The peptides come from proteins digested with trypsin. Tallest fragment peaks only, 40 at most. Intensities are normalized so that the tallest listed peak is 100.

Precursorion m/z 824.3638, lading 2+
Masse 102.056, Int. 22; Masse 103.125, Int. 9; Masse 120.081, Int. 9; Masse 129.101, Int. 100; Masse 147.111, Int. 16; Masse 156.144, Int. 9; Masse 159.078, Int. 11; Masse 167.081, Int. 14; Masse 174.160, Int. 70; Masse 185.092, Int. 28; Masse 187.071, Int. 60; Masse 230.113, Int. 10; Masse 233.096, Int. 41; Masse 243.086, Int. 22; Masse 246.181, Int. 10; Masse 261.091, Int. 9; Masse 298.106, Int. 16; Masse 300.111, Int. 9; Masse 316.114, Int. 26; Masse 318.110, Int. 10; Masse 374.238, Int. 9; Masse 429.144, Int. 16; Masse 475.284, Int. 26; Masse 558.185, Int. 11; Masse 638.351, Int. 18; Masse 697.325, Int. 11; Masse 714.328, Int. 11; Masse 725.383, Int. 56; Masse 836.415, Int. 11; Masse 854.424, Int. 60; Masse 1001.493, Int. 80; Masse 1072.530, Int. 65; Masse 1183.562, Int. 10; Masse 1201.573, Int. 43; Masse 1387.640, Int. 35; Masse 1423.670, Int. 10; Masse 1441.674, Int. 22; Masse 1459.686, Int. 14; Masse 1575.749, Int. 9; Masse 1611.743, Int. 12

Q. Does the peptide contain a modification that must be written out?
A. No, none.

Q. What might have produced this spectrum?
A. EMGEEAFESYTQVK
Estimated probability: 99%

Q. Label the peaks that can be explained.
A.
  147.11 y1
  246.18 y2
  374.24 y3
  475.28 y4
  638.35 y5
  725.38 y6
  854.42 y7
  1001.49 y8
  1072.53 y9
  1201.57 y10
  1387.64 y12
  261.09 b2
  318.11 b3
  129.10 y1-H2O
  836.42 y7-H2O
  1183.56 y10-H2O
  429.14 b4-H2O
  558.19 b5-H2O
  102.06 a1
  233.10 a2
  187.07 internal-GE
  230.11 internal-TQ
  316.11 internal-GEE
  120.08 imm F

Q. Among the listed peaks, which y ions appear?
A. y1, y2, y3, y4, y5, y6, y7, y8, y9, y10 and y12.

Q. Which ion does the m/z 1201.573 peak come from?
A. That peak, m/z 1201.573, is y10: the last 10 residues (EAFESYTQVK), charge 1+.

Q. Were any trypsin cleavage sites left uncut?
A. No site was missed.

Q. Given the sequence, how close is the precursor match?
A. Theoretical m/z 824.3640; mass error -0.2 ppm.